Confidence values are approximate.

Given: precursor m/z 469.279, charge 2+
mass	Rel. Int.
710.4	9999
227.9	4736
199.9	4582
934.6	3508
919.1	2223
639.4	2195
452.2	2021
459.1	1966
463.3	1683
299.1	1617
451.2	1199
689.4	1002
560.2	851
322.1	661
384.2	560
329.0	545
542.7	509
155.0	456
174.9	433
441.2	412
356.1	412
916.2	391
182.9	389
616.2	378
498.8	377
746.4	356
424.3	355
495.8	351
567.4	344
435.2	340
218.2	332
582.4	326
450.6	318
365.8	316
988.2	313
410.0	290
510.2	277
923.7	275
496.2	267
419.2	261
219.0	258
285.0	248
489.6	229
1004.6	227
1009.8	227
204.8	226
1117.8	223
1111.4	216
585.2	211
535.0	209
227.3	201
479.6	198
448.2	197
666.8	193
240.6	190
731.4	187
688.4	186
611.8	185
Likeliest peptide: NIAGIFFR
Confidence: probable, 95%
Mods: none | Chemical formula: C45H68N12O10 | Intensity explained: 57% | Protein: Formylmethanofuran dehydrogenase subunit E domain-containing protein (dnm_057640, A0A975BQA2) | Residues: 291-298 | Order not fixed by the main ion series: N1-I2, I5-F6
Fragment annotation:
174.9  y1 +R
322.1  y2 +F
582.4  y4 +IF
639.4  y5 +G
710.4  y6 +A
227.9  b2 +NI
299.1  b3 +A
356.1  b4 +G
616.2  b6 +IF
746.4  b7-NH3
199.9  a2
441.2  a5
451.2  b5-H2O or y3-H2O
452.2  b5-NH3 or y3-NH3

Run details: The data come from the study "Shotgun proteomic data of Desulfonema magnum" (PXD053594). Sample from Desulfonema magnum str. Montpellier. Recorded for this sample: material: cells; medium: malate; extract: whole-cell lysate, in-solution tryptic digest (shotgun). Digest: trypsin. Note that the instrument was Bruker Daltonics amaZon series. MS2 resolution: low (0.5 m/z tolerance).